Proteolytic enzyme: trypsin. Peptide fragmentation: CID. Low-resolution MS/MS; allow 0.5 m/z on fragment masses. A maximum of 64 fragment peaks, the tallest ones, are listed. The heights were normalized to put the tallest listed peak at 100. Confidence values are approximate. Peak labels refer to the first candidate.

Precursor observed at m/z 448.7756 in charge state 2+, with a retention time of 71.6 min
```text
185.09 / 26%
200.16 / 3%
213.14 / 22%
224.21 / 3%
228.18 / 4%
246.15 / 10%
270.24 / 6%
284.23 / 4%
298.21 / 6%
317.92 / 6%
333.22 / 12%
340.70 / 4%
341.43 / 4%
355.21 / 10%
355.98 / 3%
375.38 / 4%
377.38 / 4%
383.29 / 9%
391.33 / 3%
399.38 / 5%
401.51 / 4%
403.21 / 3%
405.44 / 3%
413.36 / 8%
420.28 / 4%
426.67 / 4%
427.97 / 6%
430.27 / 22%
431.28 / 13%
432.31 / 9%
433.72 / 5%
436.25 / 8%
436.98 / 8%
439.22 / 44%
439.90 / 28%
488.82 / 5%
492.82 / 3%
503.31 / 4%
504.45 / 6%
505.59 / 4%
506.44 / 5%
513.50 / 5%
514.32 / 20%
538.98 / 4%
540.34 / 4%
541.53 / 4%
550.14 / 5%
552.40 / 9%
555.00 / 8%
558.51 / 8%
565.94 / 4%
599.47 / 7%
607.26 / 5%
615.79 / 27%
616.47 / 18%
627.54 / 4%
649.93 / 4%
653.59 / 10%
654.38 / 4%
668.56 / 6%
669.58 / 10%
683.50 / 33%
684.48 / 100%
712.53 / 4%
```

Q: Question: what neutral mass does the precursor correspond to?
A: First m/z − 1.00728, then × 2: 895.537 Da.

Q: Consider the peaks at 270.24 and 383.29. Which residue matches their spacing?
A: Between the peaks lies a gap of 113.05, matching leucine or isoleucine (L/I), for which the residue mass is 113.08.

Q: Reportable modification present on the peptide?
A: Yes, the following: a heavy SILAC label on R8.

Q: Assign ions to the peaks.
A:
684.48: y6
439.90: parent-H2O++
185.09: y1
213.14: b2
514.32: y4
383.29: b4
413.36: y3
599.47: b6
270.24: b3
298.21: y2
712.53: b7
627.54: y5

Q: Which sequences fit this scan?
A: VIGITDLR(+10)
Match confidence: near certain

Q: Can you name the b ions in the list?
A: b2, b3, b4, b6 and b7.